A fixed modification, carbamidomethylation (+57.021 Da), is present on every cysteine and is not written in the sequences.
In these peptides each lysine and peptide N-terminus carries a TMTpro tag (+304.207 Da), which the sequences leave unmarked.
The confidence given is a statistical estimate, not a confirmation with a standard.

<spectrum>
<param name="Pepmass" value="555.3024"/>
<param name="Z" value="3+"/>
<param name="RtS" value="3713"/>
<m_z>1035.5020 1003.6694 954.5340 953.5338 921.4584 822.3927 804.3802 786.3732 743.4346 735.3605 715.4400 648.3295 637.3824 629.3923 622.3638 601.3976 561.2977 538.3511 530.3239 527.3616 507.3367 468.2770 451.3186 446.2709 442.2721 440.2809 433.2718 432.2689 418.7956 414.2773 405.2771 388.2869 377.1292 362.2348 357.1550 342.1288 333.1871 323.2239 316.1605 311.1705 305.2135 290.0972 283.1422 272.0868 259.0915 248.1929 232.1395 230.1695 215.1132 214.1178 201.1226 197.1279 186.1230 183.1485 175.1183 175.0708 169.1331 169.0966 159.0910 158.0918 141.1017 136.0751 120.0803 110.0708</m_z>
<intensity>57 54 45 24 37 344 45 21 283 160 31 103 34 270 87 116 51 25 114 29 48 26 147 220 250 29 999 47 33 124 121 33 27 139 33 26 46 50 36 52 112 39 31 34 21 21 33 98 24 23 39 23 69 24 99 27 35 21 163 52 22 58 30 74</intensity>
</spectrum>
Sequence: GAPVNVSSSDLTGR [secure]
Chemical formula: C63[13C]7H119N19[15N]2O25
Precursor mass error: -0.5 ppm
Share of listed intensity explained: 69%
Cleavages seen: 13 of 13
From protein: Casein kinase I isoform delta (Csnk1d, Q9DC28)
Species: Mus musculus
Observed mass: 1662.885 Da
Fragment matches: {"int. AP-CO": 141.1017, "y1-NH3": 158.0918, "int. AP": 169.0966, "int. PV-CO": 169.1331, "int. SS": 175.0708, "y1": 175.1183, "int. VN-CO": 186.1230, "int. PV": 197.1279, "int. VN": 214.1178, "y2-NH3": 215.1132, "y2": 232.1395, "int. SSD-H2O": 272.0868, "int. SSD": 290.0972, "intact tag": 305.2135, "int. PVN": 311.1705, "y3-NH3": 316.1605, "y3": 333.1871, "b1": 362.2348, "int. SSSD": 377.1292, "a2": 405.2771, "b2": 433.2718, "y4": 446.2709, "b3": 530.3239, "y5": 561.2977, "a4": 601.3976, "b4": 629.3923, "y6": 648.3295, "a5": 715.4400, "y7": 735.3605, "b5": 743.4346, "y8-H2O": 804.3802, "y8": 822.3927, "y9": 921.4584, "y10": 1035.5020}

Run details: The sample analysed here came from Mus musculus. Sample conditions: material: chondrocytes; extract: total protein (unenriched); fraction: 11. Proteolysis: trypsin. Source instrument: Orbitrap Fusion Lumos.